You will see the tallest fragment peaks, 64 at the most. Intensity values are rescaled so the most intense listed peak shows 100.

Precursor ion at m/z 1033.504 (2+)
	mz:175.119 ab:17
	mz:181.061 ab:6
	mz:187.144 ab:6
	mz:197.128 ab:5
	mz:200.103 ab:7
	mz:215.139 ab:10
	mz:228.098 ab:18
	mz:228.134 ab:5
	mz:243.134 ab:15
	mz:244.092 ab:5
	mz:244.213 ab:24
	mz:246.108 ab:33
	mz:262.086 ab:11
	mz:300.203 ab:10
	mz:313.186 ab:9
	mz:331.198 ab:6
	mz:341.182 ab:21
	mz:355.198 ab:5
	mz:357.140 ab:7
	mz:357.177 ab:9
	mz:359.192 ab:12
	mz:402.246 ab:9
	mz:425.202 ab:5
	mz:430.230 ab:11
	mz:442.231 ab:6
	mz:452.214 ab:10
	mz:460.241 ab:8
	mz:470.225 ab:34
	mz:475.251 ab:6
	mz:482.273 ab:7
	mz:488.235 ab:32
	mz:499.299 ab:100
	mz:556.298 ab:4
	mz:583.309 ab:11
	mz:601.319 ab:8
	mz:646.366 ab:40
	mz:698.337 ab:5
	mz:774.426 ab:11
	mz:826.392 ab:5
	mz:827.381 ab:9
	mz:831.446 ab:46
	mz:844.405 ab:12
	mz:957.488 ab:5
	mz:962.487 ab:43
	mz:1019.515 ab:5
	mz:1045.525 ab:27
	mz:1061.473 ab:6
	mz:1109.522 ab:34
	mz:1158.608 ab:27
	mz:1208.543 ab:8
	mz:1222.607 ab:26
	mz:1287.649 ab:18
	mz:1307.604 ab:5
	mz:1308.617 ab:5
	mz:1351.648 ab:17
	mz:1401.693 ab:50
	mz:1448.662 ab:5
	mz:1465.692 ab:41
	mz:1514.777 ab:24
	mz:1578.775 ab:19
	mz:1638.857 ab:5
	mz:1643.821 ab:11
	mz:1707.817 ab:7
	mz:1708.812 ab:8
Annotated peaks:
499.299 y5
1401.693 y13-CH4SO
831.446 y8
962.487 y9
1465.692 y13
646.366 y6
1109.522 y10
470.225 b5-H2O
246.108 b3
488.235 b5
1045.525 y10-CH4SO
1158.608 y11-CH4SO
1222.607 y11
1514.777 y14-CH4SO
341.182 b4-H2O
1578.775 y14
1287.649 y12-CH4SO
228.098 b3-H2O
1351.648 y12
175.119 y1
243.134 internal LE
844.405 b8
359.192 b4
583.309 b6-H2O
1643.821 y15-CH4SO
774.426 y7
215.139 internal TL
402.246 y4
357.177 internal EIN
827.381 b8-NH3
1708.812 y15 13C
601.319 b6
460.241 a5
482.273 y5-NH3
1707.817 y15
331.198 a4
187.144 internal TL-CO
1448.662 y13-NH3
826.392 b8-H2O
244.092 internal NE
197.128 internal TL-H2O
228.134 internal IN
698.337 b7-NH3
957.488 b9
Matches: {"SGTLEINELM[+15.9949]MGQFPGGIR": "98%"}
Calculated mass: 2064.9972 Da
Matched intensity: 85%
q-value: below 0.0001
Source protein: EF-hand calcium-binding domain containing protein (EHI_060740, C4MBE2)
Protein positions: 72-90
Species: Entamoeba histolytica
Residues whose order the peaks leave open: S1-T3, G16-I18

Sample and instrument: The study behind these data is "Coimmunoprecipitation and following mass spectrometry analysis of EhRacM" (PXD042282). The origin of the sample is Entamoeba histolytica HM-1:IMSS. Recorded for this sample: strain: HM-1:IMSS; material: trophozoites; genotype: empty vector (pEhEx-HA mock); treatment: DSP crosslinking; medium: BIS medium; extract: anti-HA co-immunoprecipitation eluate. The protease used was trypsin. Spectra from Orbitrap Fusion Lumos.